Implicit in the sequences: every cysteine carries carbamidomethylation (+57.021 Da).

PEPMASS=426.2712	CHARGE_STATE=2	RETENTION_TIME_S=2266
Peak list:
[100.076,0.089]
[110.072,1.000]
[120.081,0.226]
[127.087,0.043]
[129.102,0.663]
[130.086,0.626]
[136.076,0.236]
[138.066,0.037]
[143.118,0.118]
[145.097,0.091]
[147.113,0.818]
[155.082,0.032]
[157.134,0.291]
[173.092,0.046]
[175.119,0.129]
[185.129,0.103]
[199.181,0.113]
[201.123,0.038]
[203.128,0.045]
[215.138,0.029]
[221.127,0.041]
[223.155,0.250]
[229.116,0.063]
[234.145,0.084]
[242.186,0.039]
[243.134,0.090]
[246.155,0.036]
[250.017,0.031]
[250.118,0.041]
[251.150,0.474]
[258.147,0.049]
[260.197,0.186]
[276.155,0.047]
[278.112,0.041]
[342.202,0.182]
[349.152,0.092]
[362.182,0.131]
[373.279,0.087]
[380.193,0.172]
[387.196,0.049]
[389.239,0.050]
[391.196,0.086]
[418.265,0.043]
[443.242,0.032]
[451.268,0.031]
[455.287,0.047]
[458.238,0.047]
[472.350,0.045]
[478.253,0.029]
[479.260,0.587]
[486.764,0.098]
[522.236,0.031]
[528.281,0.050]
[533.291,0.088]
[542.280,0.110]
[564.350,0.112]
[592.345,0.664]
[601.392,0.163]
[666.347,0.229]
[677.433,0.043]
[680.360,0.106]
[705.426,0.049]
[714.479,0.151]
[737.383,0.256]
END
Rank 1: HLEVLIK (0.99)
Modified residues: none | Elemental formula: C40H70N10O10 | Calculated mass: 850.5276 Da | Matched intensity: 67% | Cleavages seen: 6 of 6 | Measured neutral mass: 850.528 Da | Residues whose order the peaks leave open: none
Peak assignments:
| m/z | ion |
|---|---|
| 110.07 | immonium H |
| 129.10 | y1-H2O+ |
| 130.09 | y1-NH3+ |
| 147.11 | y1+ |
| 201.12 | EV-CO internal |
| 215.14 | LE-CO internal |
| 223.16 | a2+ |
| 229.12 | EV internal |
| 242.19 | y2-H2O+ |
| 243.13 | LE internal |
| 251.15 | b2+ |
| 260.20 | y2+ |
| 342.20 | LEV internal |
| 362.18 | b3-H2O+ |
| 373.28 | y3+ |
| 380.19 | b3+ |
| 451.27 | a4+ |
| 455.29 | LEVL internal |
| 472.35 | y4+ |
| 479.26 | b4+ |
| 564.35 | a5+ |
| 592.35 | b5+ |
| 601.39 | y5+ |
| 677.43 | a6+ |
| 705.43 | b6+ |
| 714.48 | y6+ |

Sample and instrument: The sample originates from Felis catus. Experimental condition: strain: domestic short hair; material: kidney; health: AA amyloidosis with renal failure; setting: animal shelter. Protein digestion was performed with trypsin. Precursors were fragmented using HCD; instrument: Q Exactive.